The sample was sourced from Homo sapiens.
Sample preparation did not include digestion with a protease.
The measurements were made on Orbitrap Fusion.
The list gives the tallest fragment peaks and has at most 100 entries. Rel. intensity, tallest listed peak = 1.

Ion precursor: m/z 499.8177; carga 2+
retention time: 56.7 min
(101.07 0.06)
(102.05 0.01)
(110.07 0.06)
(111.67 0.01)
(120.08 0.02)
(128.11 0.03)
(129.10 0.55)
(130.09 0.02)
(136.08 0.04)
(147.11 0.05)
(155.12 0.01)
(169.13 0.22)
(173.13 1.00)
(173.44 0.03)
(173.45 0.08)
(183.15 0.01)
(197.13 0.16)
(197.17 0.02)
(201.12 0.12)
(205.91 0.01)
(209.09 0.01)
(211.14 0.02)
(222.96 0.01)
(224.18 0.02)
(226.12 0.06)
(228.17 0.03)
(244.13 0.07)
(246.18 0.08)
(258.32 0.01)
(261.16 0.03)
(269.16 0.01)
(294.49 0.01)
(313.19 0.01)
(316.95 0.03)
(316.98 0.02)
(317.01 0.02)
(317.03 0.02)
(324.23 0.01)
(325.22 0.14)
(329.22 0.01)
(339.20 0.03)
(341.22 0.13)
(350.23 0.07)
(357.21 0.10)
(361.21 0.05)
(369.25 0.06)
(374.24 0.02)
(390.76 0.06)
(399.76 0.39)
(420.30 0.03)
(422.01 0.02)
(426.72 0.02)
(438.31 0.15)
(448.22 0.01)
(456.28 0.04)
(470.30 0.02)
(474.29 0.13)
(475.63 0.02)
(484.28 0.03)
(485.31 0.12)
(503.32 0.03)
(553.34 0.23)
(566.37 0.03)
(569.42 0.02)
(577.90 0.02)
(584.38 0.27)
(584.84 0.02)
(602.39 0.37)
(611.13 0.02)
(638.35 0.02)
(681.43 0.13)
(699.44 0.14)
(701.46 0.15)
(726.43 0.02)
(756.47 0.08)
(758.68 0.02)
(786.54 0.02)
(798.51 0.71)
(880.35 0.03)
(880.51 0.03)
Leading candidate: TVPVKIDKV
P(correct): 99%
Runners-up: none
Theoretical neutral mass: 997.6172 Da; Precursor error: +3.7 ppm; Matched intensity: 67%; Bond coverage: 6 of 8; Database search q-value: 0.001; Protein match: Signal recognition particle subunit SRP68 (SRP68, Q9UHB9); Taxon: Homo sapiens; Order not fixed by the main ion series: T1-V2, K8-V9
Explained peaks: 246.18 = y2+, 361.21 = y3+, 474.29 = y4+, 602.39 = y5+, 701.46 = y6+, 798.51 = y7+, 399.76 = y7++, 201.12 = b2+, 228.17 = y2-H2O+, 456.28 = y4-H2O+, 584.38 = y5-H2O+, 390.76 = y7-H2O++, 173.13 = a2+, 169.13 = internal VP-CO, 197.13 = internal VP, 244.13 = internal DK, 325.22 = internal PVK, 357.21 = internal KID, 438.31 = internal PVKI, 485.31 = internal KIDK, 553.34 = internal PVKID, 681.43 = internal PVKIDK